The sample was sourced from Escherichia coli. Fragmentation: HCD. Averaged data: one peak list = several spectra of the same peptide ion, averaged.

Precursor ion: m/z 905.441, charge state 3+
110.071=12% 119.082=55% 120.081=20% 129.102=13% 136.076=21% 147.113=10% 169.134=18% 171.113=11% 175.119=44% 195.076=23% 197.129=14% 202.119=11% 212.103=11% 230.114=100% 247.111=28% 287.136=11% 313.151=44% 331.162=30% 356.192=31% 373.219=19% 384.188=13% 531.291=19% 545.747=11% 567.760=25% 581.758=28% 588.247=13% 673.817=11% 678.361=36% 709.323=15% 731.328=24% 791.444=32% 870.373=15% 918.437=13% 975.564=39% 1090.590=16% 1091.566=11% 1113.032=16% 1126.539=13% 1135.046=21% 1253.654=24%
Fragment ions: 175.119 [y1 +R] | 373.219 [y3 +PT] | 531.291 [y5 +GT] | 678.361 [y6 +F] | 791.444 [y7 +I] | 975.564 [y9 +AI] | 1090.590 [y10 +D] | 1253.654 [y11 +Y] | 230.114 [b2 +TQ] | 331.162 [b3 +T] | 356.192 [y3-17] | 212.103 [b2-18] | 313.151 [b3-18] | 384.188 [b4-18] | 202.119 [a2] | 169.134 [int(PV-28)] | 171.113 [int(VA)] | 197.129 [int(PV)] | 120.081 [immonium F] | 136.076 [immonium Y]
Top hit: TQTAPVATPQELADYDAIIFGTPTR + a potassium ion in place of a proton (+37.956 Da) (site open)
Chance of being right: 90%
Protein: NAD(P)H dehydrogenase (quinone) (wrbA, P0A8G6)
Residues: 55-79